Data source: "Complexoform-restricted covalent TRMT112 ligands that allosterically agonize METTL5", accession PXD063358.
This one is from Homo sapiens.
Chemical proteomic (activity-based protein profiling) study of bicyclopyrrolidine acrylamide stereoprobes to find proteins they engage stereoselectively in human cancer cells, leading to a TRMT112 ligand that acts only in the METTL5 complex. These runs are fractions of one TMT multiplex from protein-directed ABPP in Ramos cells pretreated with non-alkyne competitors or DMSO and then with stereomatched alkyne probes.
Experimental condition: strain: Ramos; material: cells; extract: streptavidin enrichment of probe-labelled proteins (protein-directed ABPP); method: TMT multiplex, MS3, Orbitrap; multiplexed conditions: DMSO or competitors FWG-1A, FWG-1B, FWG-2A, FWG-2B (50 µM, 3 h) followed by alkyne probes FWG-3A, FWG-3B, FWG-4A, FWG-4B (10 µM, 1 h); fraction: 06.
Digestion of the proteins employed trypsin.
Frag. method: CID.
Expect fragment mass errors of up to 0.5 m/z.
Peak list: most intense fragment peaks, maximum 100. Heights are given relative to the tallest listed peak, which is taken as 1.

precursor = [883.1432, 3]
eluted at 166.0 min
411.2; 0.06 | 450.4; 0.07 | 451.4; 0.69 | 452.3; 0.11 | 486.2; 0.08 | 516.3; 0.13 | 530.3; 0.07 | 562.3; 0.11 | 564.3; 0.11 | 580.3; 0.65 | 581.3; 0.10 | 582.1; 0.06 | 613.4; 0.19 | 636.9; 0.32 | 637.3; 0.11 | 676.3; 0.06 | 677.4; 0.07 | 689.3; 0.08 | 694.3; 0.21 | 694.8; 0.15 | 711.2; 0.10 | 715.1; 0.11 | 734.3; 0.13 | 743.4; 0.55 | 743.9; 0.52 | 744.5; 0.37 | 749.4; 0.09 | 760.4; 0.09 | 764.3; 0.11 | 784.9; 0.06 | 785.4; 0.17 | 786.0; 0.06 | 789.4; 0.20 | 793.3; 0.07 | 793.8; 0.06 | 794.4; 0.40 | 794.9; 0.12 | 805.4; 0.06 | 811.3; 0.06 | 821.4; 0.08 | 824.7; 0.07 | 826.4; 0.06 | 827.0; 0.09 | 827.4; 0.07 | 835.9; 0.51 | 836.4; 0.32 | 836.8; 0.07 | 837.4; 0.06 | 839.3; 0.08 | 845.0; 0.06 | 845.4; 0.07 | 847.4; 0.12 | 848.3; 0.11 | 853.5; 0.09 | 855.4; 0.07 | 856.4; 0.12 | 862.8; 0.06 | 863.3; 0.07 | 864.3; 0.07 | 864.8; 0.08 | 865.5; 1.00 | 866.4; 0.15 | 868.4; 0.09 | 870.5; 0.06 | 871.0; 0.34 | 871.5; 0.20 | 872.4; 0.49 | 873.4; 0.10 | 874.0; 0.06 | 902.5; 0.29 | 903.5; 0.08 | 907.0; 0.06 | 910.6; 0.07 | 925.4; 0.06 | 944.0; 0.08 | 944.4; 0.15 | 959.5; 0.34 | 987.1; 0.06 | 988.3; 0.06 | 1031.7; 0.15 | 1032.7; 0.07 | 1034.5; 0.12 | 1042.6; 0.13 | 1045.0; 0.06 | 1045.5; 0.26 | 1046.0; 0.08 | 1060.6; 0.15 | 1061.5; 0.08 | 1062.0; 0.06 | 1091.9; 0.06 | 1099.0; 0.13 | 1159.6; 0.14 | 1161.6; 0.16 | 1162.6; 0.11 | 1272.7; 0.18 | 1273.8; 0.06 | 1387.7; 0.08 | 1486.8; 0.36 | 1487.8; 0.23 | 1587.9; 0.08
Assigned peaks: 451.4 = y1, 452.3 = y1 isotope, 530.3 = b2-NH3, 562.3 = y2-H2O, 580.3 = y2, 581.3 = y2 isotope, 636.9 = b8++, 676.3 = b3, 694.3 = b9++, 743.4 = y3, 743.9 = b10++, 785.4 = b11-H2O++, 789.4 = b4, 794.4 = b11++, 835.9 = b12-H2O++, 845.0 = b12++, 855.4 = y4-NH3, 872.4 = y4, 902.5 = b5, 903.5 = b5 isotope, 944.0 = b14-H2O++, 959.5 = y5, 1031.7 = b6, 1032.7 = b6 isotope, 1034.5 = b15++, 1060.6 = y6, 1061.5 = y6 isotope, 1099.0 = b16++, 1159.6 = b7, 1161.6 = y7, 1162.6 = y7 isotope, 1272.7 = b8, 1273.8 = b8 isotope, 1387.7 = b9, 1486.8 = b10, 1487.8 = b10 isotope, 1587.9 = b11
Proposed peptide: (tmtpro)-IQ(deam)EIIEQLDVTTSEYEK(tmtpro)
Probability: 0.95
Mods: a TMTpro tag on the N-terminus, deamidation on Q2 and a TMTpro tag on K17; Formula: C105[13C]14H193N21[15N]4O41; Monoisotopic mass: 2646.4137 Da; Explained intensity: 52%; Bonds covered: 14 of 16